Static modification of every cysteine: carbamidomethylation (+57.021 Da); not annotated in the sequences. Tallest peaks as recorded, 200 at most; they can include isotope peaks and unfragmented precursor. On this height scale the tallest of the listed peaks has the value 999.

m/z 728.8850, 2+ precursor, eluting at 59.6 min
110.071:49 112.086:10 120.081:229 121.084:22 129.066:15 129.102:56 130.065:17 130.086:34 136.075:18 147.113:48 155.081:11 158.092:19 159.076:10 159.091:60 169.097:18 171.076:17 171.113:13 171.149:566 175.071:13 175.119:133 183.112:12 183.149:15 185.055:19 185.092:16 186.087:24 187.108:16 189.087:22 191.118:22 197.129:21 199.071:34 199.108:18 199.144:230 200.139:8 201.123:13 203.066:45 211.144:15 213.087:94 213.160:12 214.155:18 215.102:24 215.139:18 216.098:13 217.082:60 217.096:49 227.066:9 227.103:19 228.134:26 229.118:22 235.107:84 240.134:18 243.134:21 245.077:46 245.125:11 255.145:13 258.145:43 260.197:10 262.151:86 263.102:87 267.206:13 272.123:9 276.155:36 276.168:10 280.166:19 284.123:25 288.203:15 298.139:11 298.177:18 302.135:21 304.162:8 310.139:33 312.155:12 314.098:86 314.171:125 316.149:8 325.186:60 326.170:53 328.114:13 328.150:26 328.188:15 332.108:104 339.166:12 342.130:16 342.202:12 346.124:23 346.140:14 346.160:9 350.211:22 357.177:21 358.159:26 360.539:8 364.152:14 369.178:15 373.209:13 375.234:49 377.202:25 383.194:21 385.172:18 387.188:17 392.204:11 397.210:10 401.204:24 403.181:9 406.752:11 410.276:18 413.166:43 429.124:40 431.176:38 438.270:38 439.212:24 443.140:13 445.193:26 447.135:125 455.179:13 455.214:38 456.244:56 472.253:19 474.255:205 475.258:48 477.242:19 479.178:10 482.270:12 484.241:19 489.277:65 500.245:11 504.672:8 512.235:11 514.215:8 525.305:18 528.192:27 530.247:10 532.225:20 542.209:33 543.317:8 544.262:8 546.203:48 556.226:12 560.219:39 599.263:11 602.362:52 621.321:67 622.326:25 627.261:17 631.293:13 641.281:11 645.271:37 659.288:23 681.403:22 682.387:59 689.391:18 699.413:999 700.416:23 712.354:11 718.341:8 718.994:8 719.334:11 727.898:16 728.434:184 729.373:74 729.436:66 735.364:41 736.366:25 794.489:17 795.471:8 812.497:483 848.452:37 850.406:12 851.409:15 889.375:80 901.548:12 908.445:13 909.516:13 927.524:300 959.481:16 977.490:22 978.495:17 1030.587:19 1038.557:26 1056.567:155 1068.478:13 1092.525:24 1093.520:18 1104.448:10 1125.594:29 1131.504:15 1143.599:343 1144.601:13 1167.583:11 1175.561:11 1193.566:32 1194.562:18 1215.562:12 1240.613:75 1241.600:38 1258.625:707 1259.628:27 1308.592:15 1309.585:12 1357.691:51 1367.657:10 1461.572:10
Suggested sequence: VVDSEDIPLNLSR
Confidence: possible
Next best: VVDSEDLPLNISR (possible)
Mass alone cannot separate the I and L versions.
Observed mass: 1455.755 Da
Peaks accounted for for the first candidate: 699.413 = y6, 1258.625 = y11, 171.149 = a2, 812.497 = y7, 1143.599 = y10, 927.524 = y8, 199.144 = b2, 1056.567 = y9, 175.119 = y1, 314.171 = b3, 447.135 = internal DSED, 332.108 = internal DSE, 262.151 = y2, 314.098 = internal DSE-18, 1240.613 = y11-18, 489.277 = y4, 217.082 = internal SE, 325.186 = internal PLN, 682.387 = y6-17, 326.170 = internal DIP, 602.362 = y5, 1357.691 = y12, 375.234 = y3, 245.077 = internal ED, 203.066 = internal DS, 431.176 = internal VDSE, 455.214 = internal EDIP, 1241.600 = y11-17, 438.270 = internal IPLN, 645.271 = b6, 199.071 = internal SE-18, 1125.594 = y10-18, 1259.628 = y11 13C, 358.159 = internal EDI, 228.134 = internal LN, 445.193 = internal SEDI, 1038.557 = y9-18, 284.123 = internal VDS-18, 215.102 = internal VD, 401.204 = b4, 700.416 = y6 13C, 350.211 = y6^2, 681.403 = y6-18, 229.118 = internal DI, 189.087 = internal SE-28, 302.135 = internal VDS, 383.194 = b4-18, 472.253 = y4-17, 185.055 = internal DS-18, 158.092 = y1-17, 525.305 = internal PLNLS, 794.489 = y7-18, 627.261 = b6-18, 187.108 = internal VD-28, 183.149 = internal IP-28, 211.144 = internal IP, 201.123 = internal LS, 175.071 = internal DS-28, 1144.601 = y10 13C, 373.209 = a4, 909.516 = y8-18, 183.112 = internal LS-18, 245.125 = y2-17, 406.752 = y7^2, 512.235 = b5-18, 112.086 = Imm-R-17, 530.247 = b5, 227.066 = internal ED-18, 795.471 = y7-17, 200.139 = internal LN-28

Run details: Origin (species): Homo sapiens. Ions fragmented via HCD.